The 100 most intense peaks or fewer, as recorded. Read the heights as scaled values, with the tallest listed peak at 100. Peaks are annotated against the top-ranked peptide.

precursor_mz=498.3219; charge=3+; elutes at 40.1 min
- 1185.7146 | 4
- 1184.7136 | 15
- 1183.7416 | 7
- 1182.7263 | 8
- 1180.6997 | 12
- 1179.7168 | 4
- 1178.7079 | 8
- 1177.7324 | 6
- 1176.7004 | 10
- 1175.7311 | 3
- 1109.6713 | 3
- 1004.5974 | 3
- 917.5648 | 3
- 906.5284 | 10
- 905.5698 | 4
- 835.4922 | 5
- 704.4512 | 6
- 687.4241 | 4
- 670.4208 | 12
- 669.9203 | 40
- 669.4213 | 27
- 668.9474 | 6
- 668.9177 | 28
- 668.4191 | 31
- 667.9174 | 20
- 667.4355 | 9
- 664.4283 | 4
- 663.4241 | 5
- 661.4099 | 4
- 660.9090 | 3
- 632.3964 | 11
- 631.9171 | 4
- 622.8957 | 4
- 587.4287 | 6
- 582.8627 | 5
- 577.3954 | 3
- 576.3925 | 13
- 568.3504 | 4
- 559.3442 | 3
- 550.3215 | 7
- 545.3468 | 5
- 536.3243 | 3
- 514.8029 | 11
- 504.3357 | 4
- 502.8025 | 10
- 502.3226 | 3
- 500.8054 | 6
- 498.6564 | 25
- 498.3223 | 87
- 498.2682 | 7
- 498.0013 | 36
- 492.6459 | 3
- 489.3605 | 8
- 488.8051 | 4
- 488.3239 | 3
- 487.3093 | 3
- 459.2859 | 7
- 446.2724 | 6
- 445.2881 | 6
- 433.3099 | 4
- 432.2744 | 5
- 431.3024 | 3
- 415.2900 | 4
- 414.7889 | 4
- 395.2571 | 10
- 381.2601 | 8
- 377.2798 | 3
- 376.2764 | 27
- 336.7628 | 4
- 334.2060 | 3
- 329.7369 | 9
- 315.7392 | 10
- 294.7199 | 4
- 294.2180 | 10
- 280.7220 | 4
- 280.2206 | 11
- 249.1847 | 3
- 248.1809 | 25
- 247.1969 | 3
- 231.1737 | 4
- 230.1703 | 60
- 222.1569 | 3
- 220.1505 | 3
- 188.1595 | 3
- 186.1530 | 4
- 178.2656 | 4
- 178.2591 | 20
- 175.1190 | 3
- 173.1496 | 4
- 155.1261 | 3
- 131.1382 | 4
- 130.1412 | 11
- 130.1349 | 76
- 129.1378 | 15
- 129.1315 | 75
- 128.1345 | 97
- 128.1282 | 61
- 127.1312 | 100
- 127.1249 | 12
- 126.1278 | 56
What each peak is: 376.2764 = y1 +K(tmt); 489.3605 = y2 +L; 576.3925 = y3 +S; 704.4512 = y4 +Q; 835.4922 = y5 +M; 906.5284 = y6 +A; 587.4287 = b1 +(tmt)-K(tmt); 294.2180 = b1(2+); 329.7369 = b2(2+) +A; 395.2571 = b3(2+) +M; 917.5648 = b4 +Q; 459.2859 = b4(2+); 1004.5974 = b5 +S; 502.8025 = b5(2+); 559.3442 = b6(2+) +L; 687.4241 = y4-17; 492.6459 = precursor-17(3+); 498.3223 = precursor(3+); 230.1703 = cleaved tag; 126.1278 = tag reporter; 127.1249 = tag reporter; 127.1312 = tag reporter; 128.1282 = tag reporter; 128.1345 = tag reporter; 129.1315 = tag reporter; 129.1378 = tag reporter; 130.1349 = tag reporter; 130.1412 = tag reporter; 131.1382 = tag reporter; 231.1737 = cleaved tag iso1; 294.7199 = b1(2+) iso1; 377.2798 = y1 iso1; 498.6564 = precursor(3+) iso1; 577.3954 = y3 iso1
Putative peptide: (tmt)-K(tmt)AMQSLK(tmt)
Posterior probability: 99%
Theoretical neutral mass: 1491.9416 Da; Error: +1.5 ppm; Matched intensity: 60%; Neutral mass: 1491.944 Da

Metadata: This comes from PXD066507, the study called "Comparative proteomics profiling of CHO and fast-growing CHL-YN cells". Sample source (organism): Cricetulus griseus. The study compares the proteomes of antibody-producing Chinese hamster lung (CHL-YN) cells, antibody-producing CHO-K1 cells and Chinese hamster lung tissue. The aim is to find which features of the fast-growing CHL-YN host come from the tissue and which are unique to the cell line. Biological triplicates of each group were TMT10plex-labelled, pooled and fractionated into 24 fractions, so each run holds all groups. The sample: tmt channels: CHO-K1-IgG cells, CHL-YN-IgG cells, lung tissue (triplicates); fraction: 23. Protease: trypsin. The fragmentation method was HCD, and the measurements were made on Orbitrap Fusion Lumos.